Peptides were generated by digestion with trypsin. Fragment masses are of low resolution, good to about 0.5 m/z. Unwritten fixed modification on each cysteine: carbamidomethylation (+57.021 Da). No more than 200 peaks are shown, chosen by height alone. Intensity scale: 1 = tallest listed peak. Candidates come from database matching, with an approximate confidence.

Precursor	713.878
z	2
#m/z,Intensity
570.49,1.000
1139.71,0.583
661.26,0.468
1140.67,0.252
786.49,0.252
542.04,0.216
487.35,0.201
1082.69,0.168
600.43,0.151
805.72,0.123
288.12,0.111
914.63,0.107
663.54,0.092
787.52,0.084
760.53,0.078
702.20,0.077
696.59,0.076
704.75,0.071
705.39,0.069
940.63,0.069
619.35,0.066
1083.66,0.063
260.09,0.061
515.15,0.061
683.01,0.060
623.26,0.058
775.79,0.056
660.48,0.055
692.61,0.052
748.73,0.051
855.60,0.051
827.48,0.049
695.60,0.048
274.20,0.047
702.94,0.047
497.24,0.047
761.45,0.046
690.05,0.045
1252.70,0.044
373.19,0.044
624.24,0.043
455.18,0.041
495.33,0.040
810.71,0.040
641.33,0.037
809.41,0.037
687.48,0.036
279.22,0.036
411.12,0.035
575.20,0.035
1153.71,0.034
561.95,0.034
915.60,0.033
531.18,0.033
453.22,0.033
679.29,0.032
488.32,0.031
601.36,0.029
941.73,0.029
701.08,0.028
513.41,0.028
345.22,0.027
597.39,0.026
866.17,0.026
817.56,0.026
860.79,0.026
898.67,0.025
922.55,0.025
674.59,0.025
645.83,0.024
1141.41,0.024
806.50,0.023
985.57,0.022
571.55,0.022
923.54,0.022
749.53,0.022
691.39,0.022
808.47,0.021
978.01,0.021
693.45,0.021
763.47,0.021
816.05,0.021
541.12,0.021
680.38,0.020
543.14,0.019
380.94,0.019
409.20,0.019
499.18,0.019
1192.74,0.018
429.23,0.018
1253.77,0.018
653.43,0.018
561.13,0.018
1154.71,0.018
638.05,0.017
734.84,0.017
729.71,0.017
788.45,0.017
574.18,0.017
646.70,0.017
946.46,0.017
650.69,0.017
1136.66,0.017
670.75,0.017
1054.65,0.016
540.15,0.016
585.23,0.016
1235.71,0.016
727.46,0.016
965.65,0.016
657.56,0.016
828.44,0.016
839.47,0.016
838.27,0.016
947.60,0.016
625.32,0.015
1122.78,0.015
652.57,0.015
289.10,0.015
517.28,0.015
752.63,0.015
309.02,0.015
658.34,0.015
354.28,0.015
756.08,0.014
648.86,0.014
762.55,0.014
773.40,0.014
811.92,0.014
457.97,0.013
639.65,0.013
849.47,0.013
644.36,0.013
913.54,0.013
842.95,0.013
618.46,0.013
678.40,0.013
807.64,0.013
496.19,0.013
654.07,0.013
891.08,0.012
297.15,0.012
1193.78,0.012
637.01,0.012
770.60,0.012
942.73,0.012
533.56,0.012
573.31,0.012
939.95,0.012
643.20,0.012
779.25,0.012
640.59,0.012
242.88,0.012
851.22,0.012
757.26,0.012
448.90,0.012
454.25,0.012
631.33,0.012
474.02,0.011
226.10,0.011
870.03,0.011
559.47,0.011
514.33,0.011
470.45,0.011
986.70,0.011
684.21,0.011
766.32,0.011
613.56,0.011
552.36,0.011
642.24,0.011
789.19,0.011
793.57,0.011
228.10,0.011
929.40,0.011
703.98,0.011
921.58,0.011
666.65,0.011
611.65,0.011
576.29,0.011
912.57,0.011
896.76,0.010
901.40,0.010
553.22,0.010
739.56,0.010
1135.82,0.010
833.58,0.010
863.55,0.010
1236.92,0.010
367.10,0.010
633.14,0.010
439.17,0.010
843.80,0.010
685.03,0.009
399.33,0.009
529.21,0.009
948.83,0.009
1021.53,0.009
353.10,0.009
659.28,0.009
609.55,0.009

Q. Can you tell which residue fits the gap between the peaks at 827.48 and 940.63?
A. The distance between the peaks is 113.15, which fits the residue mass of leucine or isoleucine (L/I), 113.08.

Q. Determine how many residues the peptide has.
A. Peptide length = 12 residues.

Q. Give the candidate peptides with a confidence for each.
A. {"TWGPAQWINVVR": "99%"}

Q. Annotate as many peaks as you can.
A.
- 570.49: y10++
- 1139.71: y10
- 1140.67: y10 isotope
- 786.49: y6
- 542.04: y9++
- 487.35: y4
- 1082.69: y9
- 600.43: y5
- 288.12: b2
- 914.63: y7
- 663.54: y11++
- 787.52: y6 isotope
- 940.63: b8
- 1083.66: y9 isotope
- 623.26: b6-H2O
- 827.48: b7
- 274.20: y2
- 1252.70: b11
- 495.33: b5-H2O
- 641.33: b6
- 809.41: b7-H2O
- 1153.71: b10
- 915.60: y7 isotope
- 488.32: y4 isotope
- 601.36: y5 isotope
- 941.73: b8 isotope
- 513.41: b5
- 345.22: b3
- 922.55: b8-H2O
- 985.57: y8
- 1253.77: b11 isotope
- 1154.71: b10 isotope
- 828.44: b7 isotope
- 496.19: b5-H2O isotope
- 514.33: b5 isotope
- 986.70: y8 isotope
- 642.24: b6 isotope

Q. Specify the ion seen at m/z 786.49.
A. The ion observed at m/z 786.49 is y6. It represents the last 6 residues (WINVVR), charge 1+.